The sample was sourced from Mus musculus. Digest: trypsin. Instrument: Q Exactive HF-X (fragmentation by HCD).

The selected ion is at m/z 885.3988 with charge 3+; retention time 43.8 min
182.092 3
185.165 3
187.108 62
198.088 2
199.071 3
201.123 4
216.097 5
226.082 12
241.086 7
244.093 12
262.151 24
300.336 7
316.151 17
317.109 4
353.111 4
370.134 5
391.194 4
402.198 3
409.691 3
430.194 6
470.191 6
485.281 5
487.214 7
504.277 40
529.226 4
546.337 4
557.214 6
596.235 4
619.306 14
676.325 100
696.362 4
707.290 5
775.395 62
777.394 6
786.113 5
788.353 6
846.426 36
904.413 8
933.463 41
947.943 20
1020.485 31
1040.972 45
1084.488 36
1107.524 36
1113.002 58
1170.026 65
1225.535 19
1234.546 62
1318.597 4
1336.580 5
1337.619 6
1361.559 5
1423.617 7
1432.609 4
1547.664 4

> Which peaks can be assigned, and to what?
262.151 -> y(2) | 391.194 -> y(3) | 504.277 -> y(4) | 619.306 -> y(5) | 676.325 -> y(6) | 775.395 -> y(7) | 846.426 -> y(8) | 933.463 -> y(9) | 1020.485 -> y(10) | 1107.524 -> y(11) | 1336.580 -> y(13) | 1423.617 -> y(14) | 904.413 -> y(17)^2 | 947.943 -> y(18)^2 | 1040.972 -> y(20)^2 | 1084.488 -> y(21)^2 | 1113.002 -> y(22)^2 | 1170.026 -> y(23)^2 | 1234.546 -> y(24)^2 | 187.108 -> b(2) | 316.151 -> b(3) | 430.194 -> b(4) | 487.214 -> b(5) | 1318.597 -> b(13) | 1432.609 -> b(14) | 1547.664 -> b(15) | 1225.535 -> y(24)-H2O^2 | 470.191 -> b(5)-NH3 | 557.214 -> b(6)-NH3 | 402.198 -> a(4) | 201.123 -> LS internal | 216.097 -> EN-CO internal | 226.082 -> EN-H2O internal | 244.093 -> EN internal | 317.109 -> SND internal

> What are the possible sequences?
SVENGSGESDRLSNDSSSAVGDLESR (confidence 99%)

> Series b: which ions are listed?
b2, b3, b4, b5, b13, b14 and b15.

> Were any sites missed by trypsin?
1 skipped, after R11.

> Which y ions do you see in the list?
y2, y3, y4, y5, y6, y7, y8, y9, y10, y11, y13, y14, y17, y18, y20, y21, y22, y23 and y24.